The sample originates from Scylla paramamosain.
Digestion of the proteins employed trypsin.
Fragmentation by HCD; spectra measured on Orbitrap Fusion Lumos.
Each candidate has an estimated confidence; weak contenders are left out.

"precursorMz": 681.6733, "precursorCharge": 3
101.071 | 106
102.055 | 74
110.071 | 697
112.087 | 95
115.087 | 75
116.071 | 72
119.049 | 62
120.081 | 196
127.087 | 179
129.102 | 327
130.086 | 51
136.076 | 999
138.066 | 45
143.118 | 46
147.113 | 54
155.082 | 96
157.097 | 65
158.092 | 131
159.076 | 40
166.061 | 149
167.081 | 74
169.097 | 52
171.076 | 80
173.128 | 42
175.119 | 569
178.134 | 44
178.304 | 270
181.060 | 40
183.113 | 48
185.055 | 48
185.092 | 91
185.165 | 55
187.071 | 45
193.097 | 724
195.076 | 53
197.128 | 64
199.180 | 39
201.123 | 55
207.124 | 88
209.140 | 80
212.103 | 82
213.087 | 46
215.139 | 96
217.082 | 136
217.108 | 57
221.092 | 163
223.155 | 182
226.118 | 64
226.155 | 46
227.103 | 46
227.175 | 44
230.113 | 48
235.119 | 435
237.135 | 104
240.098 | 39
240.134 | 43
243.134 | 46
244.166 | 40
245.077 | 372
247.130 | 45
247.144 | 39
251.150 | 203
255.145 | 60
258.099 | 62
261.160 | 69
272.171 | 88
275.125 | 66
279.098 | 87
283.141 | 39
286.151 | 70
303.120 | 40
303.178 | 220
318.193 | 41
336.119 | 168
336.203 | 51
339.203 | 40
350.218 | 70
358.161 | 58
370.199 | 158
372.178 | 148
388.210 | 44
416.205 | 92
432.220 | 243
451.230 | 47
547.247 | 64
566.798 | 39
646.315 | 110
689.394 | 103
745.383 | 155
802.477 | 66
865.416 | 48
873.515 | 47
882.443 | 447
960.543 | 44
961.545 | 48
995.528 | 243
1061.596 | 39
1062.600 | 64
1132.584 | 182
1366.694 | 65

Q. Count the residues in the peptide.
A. Residue count: 17.

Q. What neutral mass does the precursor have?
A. 2041.998 Da, which is the difference m/z − 1.00728 multiplied by 3.

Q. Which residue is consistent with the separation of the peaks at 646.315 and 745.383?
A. Here the gap is 99.068, a match for valine (V) with its residue mass of 99.068.

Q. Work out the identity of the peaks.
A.
175.119,y1 +R
303.178,y2 +Q
432.220,y3 +E
547.247,y4 +D
646.315,y5 +V
745.383,y6 +V
882.443,y7 +H
995.528,y8 +I
1132.584,y9 +H
566.798,y9^2+
1366.694,y11 +PH
221.092,b2 +GY
336.119,b3 +D
158.092,y1-NH3
286.151,y2-NH3
865.416,y7-NH3
193.097,a2
197.128,int VP
207.124,int PH-CO
209.140,int HV-CO
215.139,int EL-CO
217.082,int DE-CO
223.155,int HI-CO
235.119,int PH
237.135,int HV
243.134,int EL
245.077,int DE
247.130,int HH-CO
251.150,int HI
275.125,int HH
279.098,int YD
336.203,int HVV
350.218,int IHV
358.161,int DEL
372.178,int PHH
388.210,int HHI
451.230,int HVVD
101.071,immonium Q
102.055,immonium E
110.071,immonium H
112.087,immonium R-NH3
136.076,immonium Y

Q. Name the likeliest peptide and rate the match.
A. GYDELVPHHIHVVDEQR, 99%

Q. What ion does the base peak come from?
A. m/z 136.076 is immonium Y: the immonium ion of tyrosine.

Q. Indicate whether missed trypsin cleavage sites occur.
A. None.